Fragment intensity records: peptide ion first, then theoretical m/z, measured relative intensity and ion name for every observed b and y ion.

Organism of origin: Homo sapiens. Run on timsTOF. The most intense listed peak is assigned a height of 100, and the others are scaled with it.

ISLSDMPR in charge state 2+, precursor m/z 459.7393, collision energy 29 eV
[314.21, 56] [b3]
[518.24, 51] [y4]
[605.27, 100] [y5]
[718.36, 31] [y6]
[805.39, 77] [y7]

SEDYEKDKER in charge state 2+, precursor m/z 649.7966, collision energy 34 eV
[332.11, 43] [b3]
[432.26, 35] [y3]
[547.28, 43] [y4]
[624.21, 48] [b5]
[675.38, 100] [y5]
[804.42, 40] [y6]
[867.34, 18] [b7]
[967.48, 33] [y7]
[1124.47, 30] [b9]

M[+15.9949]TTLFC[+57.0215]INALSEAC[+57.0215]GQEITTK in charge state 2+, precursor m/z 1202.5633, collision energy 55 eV
[248.16, 46] [y2]
[463.22, 70] [b4]
[591.33, 100] [y5]
[610.29, 83] [b5]
[719.39, 63] [y6]
[770.32, 30] [b6]
[776.41, 78] [y7]
[936.45, 23] [y8]
[1007.48, 55] [y9]
[1068.49, 74] [b9]
[1136.53, 41] [y10]
[1223.56, 38] [y11]
[1521.72, 59] [y14]

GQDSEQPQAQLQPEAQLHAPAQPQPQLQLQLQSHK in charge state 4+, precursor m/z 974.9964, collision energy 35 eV
[301.11, 25] [b3]
[517.19, 100] [b5]
[645.25, 82] [b6]
[660.38, 50] [y11 2+]
[853.49, 9] [y7]
[870.36, 43] [b8]
[921.01, 69] [y16 2+]
[956.52, 45] [y17 2+]
[981.55, 36] [y8]
[993.47, 63] [b18 2+]
[1025.05, 71] [y18 2+]
[1028.99, 70] [b19 2+]
[1081.60, 87] [y19 2+]
[1182.54, 27] [b11]
[1310.60, 22] [b12]
[1319.74, 21] [y11]

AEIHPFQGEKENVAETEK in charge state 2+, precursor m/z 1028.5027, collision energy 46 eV
[451.23, 75] [b4]
[506.25, 22] [y4]
[577.28, 100] [y5]
[676.35, 98] [y6]
[880.43, 40] [b8]
[1605.78, 39] [y14]

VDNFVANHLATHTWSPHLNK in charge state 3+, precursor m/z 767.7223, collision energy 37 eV
[261.16, 58] [y2]
[329.15, 100] [b3]
[374.24, 75] [y3]
[476.21, 21] [b4]
[511.30, 57] [y4]
[560.29, 49] [y9 2+]
[608.35, 77] [y5]
[646.32, 76] [b6]
[646.33, 83] [y11 2+]
[660.33, 73] [b12 2+]
[695.38, 58] [y6]
[702.87, 77] [y12 2+]
[710.85, 58] [b13 2+]
[760.36, 42] [b7]
[828.42, 64] [y14 2+]
[863.94, 76] [y15 2+]
[881.46, 53] [y7]
[913.48, 39] [y16 2+]
[982.51, 46] [y8]
[1044.03, 57] [y18 2+]
[1078.03, 8] [b19 2+]
[1081.54, 63] [b10]
[1119.57, 33] [y9]
[1182.59, 58] [b11]

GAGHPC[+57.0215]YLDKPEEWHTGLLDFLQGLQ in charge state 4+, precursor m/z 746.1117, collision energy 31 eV
[317.18, 100] [y3]
[445.24, 11] [y4]
[558.32, 67] [y5]
[580.23, 59] [b6]
[856.38, 38] [b8]
[971.40, 59] [b9]
[1081.51, 48] [b19 2+]
[1099.50, 79] [b10]
[1139.02, 48] [b20 2+]
[1212.56, 65] [b21 2+]
[1269.10, 90] [b22 2+]

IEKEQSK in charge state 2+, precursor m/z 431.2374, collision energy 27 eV
[362.20, 67] [y3]
[491.25, 49] [y4]
[500.27, 100] [b4]
[619.34, 50] [y5]
[628.33, 41] [b5]
[748.38, 39] [y6]

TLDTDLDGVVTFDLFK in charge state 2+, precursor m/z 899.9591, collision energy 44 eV
[659.32, 73] [b6]
[669.36, 86] [y5]
[770.41, 71] [y6]
[869.48, 56] [y7]
[1140.59, 70] [y10]
[1253.68, 100] [y11]

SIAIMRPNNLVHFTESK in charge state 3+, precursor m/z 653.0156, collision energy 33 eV
[374.68, 89] [y6 2+]
[385.24, 33] [b4]
[499.27, 59] [b9 2+]
[555.81, 54] [b10 2+]
[605.34, 83] [b11 2+]
[611.30, 44] [y5]
[673.87, 58] [b12 2+]
[721.38, 44] [y12 2+]
[748.36, 7] [y6]
[769.44, 36] [b7]
[797.93, 49] [b14 2+]
[843.44, 35] [y14 2+]
[847.43, 39] [y7]
[862.45, 39] [b15 2+]
[878.96, 100] [y15 2+]
[905.97, 73] [b16 2+]
[935.50, 36] [y16 2+]
[997.52, 17] [b9]
[1110.61, 33] [b10]
[1209.68, 23] [b11]
[1285.65, 19] [y11]
[1346.74, 26] [b12]